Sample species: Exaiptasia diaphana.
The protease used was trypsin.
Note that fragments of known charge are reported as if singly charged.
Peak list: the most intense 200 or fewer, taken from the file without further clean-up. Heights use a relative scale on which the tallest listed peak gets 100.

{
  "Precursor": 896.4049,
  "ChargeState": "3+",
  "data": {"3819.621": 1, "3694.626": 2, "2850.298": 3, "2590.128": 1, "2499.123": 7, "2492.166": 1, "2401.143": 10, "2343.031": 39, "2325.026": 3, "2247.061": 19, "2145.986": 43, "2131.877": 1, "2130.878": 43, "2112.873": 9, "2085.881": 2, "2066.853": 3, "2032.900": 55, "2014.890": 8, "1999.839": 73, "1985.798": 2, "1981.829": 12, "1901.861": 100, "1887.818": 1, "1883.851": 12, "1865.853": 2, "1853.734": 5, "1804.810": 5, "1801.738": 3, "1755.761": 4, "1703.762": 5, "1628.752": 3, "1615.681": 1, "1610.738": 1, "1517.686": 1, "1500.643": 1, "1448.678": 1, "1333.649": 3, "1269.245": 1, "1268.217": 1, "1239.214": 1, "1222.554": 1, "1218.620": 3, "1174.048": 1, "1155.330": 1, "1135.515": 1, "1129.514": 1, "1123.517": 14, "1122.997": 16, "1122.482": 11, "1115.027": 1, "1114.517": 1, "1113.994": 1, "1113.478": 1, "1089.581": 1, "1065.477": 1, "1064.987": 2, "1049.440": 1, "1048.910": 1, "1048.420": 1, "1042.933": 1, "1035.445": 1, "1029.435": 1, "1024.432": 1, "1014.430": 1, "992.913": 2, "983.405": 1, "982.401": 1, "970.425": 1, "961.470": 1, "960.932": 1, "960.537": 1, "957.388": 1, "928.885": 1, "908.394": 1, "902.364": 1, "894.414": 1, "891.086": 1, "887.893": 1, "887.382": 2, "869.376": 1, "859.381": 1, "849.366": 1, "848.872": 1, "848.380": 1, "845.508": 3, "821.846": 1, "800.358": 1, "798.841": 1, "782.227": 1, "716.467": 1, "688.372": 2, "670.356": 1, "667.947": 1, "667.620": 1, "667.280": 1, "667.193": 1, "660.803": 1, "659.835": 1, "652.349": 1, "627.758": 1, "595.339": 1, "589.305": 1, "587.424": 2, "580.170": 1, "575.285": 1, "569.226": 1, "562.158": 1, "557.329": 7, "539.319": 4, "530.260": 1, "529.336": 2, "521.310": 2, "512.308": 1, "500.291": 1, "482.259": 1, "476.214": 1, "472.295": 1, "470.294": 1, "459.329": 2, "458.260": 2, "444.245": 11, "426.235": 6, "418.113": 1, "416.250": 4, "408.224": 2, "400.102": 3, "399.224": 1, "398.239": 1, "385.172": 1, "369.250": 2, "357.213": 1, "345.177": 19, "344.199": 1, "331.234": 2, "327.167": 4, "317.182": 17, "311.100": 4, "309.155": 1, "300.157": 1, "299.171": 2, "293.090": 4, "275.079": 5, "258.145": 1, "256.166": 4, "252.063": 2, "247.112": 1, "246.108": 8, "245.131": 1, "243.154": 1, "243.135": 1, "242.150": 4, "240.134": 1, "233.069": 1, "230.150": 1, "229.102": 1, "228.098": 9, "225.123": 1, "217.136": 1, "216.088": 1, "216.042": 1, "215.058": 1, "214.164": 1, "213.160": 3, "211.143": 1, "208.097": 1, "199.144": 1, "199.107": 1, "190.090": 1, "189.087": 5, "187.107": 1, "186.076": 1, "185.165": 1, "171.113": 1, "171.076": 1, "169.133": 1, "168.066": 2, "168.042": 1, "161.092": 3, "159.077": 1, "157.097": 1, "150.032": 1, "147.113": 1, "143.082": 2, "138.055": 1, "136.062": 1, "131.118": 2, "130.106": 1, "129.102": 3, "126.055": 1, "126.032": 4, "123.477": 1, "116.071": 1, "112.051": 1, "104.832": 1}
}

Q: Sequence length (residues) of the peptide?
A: Peptide length = 24 residues.

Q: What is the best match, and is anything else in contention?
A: STGVVIMPTGES(ph)DDEEDEEKKALK [firm]

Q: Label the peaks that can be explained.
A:
y1	147.113
y3	331.234
y4	459.329
y5	587.424
y6	716.467
y7	845.508
y8	960.537
y9	1089.581
y10	1218.620
y11	1333.649
y12	1448.678
y13	1615.681
y15	1801.738
y17	1999.839
y18	2130.878
y19 2+	1122.482
y20	2343.031
y22	2499.123
b2	189.087
b3	246.108
b4	345.177
b5	444.245
b6	557.329
b7	688.372
y1-H2O	129.102
y13-H3PO4	1517.686
y15-H3PO4	1703.762
y16-H3PO4	1804.810
y17-H3PO4	1901.861
y17-H2O	1981.829
y18-H3PO4	2032.900
y18-H2O	2112.873
y19-H3PO4	2145.986
y19-H2O 2+	1113.478
y20-H2O	2325.026
y22-H3PO4	2401.143
b2-H2O	171.076
b3-H2O	228.098
b4-H2O	327.167
b5-H2O	426.235
b6-H2O	539.319
b7-H2O	670.356
b15-H3PO4	1500.643
a2	161.092
a4	317.182
a5	416.250
a6	529.336
int. GV	157.097
int. TG	159.077
int. PT-CO	171.113
int. VI-CO	185.165
int. PT	199.107
int. VV	199.144
int. VI	213.160
int. IM-CO	217.136
int. MP	229.102
int. EK-CO	230.150
int. EK-H2O	240.134
int. IM	245.131
int. GVV	256.166
int. EK	258.145
int. VIM	344.199
int. TGVV	357.213
int. GVVI	369.250
int. PTGE	385.172
int. PTGES(ph)D	667.193
y1-H2O 13C	130.106
b2 13C	190.090
int. VI 13C	214.164
b3 13C	247.112
y18 13C	2131.877

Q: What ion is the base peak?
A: Assignment for m/z 1901.861: y17-H3PO4, i.e. the last 17 residues (PTGESDDEEDEEKKALK), charge 1+ after loss of phosphoric acid.

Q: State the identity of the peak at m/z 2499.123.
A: m/z 2499.123, ion y22, the last 22 residues (GVVIMPTGESDDEEDEEKKALK), charge 1+.

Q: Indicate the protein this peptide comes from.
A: PRKC apoptosis WT1 regulator protein (A0A913XDH6), residues 130 to 153.

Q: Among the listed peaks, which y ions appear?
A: y1, y3, y4, y5, y6, y7, y8, y9, y10, y11, y12, y13, y15, y17, y18, y19, y20 and y22.